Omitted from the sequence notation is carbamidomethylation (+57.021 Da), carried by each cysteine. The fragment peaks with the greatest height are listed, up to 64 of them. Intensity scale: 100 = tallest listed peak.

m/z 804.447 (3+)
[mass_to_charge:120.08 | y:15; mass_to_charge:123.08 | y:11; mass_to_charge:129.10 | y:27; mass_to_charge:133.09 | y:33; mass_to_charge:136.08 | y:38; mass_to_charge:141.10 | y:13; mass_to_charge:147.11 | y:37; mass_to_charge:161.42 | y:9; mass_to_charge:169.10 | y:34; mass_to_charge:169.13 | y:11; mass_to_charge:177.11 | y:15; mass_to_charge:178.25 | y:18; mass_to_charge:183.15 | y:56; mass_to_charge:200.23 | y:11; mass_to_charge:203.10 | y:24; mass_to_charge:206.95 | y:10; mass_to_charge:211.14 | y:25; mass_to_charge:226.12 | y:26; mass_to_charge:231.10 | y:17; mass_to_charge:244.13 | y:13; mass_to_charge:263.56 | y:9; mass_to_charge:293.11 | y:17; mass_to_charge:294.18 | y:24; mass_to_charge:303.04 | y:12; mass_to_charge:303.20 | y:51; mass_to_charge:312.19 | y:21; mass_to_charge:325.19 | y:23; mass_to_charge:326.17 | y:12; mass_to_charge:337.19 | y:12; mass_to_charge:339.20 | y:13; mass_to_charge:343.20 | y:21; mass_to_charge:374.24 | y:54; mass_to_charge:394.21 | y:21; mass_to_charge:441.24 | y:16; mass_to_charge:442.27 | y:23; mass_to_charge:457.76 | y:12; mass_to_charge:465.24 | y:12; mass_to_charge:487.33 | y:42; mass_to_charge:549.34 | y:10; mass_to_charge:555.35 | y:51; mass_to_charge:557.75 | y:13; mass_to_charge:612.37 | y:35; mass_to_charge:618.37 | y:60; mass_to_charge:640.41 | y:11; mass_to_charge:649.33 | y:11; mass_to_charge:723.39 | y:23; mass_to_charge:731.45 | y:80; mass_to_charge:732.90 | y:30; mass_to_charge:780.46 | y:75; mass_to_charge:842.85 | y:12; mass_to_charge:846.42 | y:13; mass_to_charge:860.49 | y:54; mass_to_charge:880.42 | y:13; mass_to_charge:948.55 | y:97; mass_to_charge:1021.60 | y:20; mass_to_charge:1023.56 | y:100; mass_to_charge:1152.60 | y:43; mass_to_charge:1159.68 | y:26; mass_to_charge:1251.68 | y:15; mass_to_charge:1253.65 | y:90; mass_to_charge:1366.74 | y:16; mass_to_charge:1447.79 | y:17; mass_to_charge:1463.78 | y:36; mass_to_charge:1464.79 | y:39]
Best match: DKVVIGPAPAPITEYELMIAGVK, 99%
Bonds covered: 18 of 22
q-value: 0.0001
Stretches of unproven order: D1-K2, P7-A8, P9-A10, G21-V22
Explained peaks:
1023.56 → y9
948.55 → b10
1253.65 → y11
731.45 → y7
780.46 → b8
618.37 → y6
183.15 → PI-CO internal
374.24 → y4
860.49 → y8
303.20 → y3
555.35 → b5
1152.60 → y10
487.33 → y5
1464.79 → y13 M+1
136.08 → Imm-Y
147.11 → y1
1463.78 → y13
612.37 → b6
169.10 → PA internal
129.10 → y1-H2O
226.12 → b2-H2O
211.14 → PI internal
203.10 → TE-CO internal
294.18 → PIT-H2O internal
325.19 → b3-H2O
442.27 → b4
723.39 → y13-H2O²⁺
343.20 → b3
312.19 → PIT internal
231.10 → TE internal
293.11 → EY internal
1366.74 → y12
441.24 → PITE internal
244.13 → b2
141.10 → PA-CO internal
339.20 → IGPA internal
337.19 → PAPA internal
326.17 → b3-NH3

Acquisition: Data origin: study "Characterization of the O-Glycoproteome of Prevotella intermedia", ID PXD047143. The specimen is from Prevotella intermedia ATCC 25611 = DSM 20706. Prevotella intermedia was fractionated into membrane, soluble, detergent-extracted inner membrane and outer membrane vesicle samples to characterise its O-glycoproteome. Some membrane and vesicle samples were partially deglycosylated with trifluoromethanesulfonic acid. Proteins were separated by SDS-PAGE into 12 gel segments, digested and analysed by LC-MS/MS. The sample: strain: ATCC 25611. The proteins underwent trypsin digestion. The mass spectrometer used for acquisition was Orbitrap Fusion Lumos.